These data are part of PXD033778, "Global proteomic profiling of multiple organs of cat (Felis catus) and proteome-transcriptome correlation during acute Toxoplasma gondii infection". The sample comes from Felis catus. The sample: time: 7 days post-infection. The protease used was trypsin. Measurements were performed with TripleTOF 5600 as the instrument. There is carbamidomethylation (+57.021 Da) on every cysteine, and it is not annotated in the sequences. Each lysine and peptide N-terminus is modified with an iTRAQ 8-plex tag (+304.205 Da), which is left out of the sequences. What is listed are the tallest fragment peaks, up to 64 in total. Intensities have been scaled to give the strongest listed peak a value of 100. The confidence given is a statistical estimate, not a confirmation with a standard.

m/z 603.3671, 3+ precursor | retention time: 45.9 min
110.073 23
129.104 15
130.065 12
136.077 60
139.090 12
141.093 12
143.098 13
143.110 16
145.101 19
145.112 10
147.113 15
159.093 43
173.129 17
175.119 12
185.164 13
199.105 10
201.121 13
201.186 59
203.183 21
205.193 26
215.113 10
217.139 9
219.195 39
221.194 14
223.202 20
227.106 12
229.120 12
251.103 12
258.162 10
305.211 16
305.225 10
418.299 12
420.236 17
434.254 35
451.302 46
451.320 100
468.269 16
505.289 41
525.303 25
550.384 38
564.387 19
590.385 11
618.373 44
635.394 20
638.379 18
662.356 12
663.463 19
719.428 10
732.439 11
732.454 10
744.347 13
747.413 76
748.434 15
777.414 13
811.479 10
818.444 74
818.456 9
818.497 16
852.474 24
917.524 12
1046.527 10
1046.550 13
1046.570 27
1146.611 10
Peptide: EALEAVEVLVK (confidence 99%)
Modified residues: only the fixed ones | Elemental formula: C68[13C]14H142N18[15N]2O24 | Precursor mass error: -6.7 ppm | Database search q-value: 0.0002 | Protein match: TOG domain-containing protein (CKAP5, A0ABI7XVF3) | Protein positions: 298-308 | Protein's organism: Felis catus | Observed mass: 1807.079 Da | Residues whose order the peaks leave open: none
Ions assigned:
y1: 451.320
y2: 550.384
y3: 663.463
b1: 434.254
b2: 505.289
b3: 618.373
b4: 747.413
b5: 818.456
b6: 917.524
b7: 1046.570
a3: 590.385
intact tag: 305.211